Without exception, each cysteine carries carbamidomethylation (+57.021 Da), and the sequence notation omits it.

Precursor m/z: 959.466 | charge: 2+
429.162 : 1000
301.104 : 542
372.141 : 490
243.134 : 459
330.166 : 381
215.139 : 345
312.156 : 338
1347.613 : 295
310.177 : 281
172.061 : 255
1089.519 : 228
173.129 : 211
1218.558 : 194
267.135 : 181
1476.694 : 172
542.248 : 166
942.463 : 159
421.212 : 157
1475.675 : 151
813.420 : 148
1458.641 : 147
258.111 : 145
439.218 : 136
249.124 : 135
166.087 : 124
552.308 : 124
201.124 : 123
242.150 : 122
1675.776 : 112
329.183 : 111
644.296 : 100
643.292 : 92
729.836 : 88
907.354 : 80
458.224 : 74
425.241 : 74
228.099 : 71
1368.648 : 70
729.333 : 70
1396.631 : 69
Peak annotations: [(310.177, "y2"), (439.218, "y3"), (552.308, "y4"), (813.420, "y6"), (942.463, "y7"), (1089.519, "y8"), (1218.558, "y9"), (1347.613, "y10"), (1475.675, "y11"), (1675.776, "y13"), (243.134, "b2"), (330.166, "b3"), (421.212, "y3-H2O"), (1458.641, "y11-NH3"), (729.333, "y11-H2O^2+"), (729.836, "y11-NH3^2+"), (312.156, "b3-H2O"), (425.241, "b4-H2O"), (215.139, "a2"), (173.129, "SL-CO internal"), (201.124, "SL internal"), (242.150, "LQ internal"), (258.111, "QE internal"), (329.183, "SLQ internal"), (458.224, "ESLQ internal")]
Top candidate: LESLQEEFENFLEYK
ID confidence: almost certain
Could also be: -
Modifications: none
Theoretical neutral mass: 1916.9044 Da
Matched intensity: 57%
Bonds covered: 11 of 14
Observed mass: 1916.917 Da

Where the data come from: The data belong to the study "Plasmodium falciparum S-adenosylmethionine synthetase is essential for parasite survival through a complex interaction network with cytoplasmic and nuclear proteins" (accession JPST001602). Conditions of this sample: organism: Plasmodium falciparum; strain: NF54; extract: streptavidin pull-down of biotinylated proteins; method: nanoLC-MS/MS Orbitrap Exploris 480 DDA positive mode. Cleavage enzyme: trypsin. Fragmentation technique: HCD.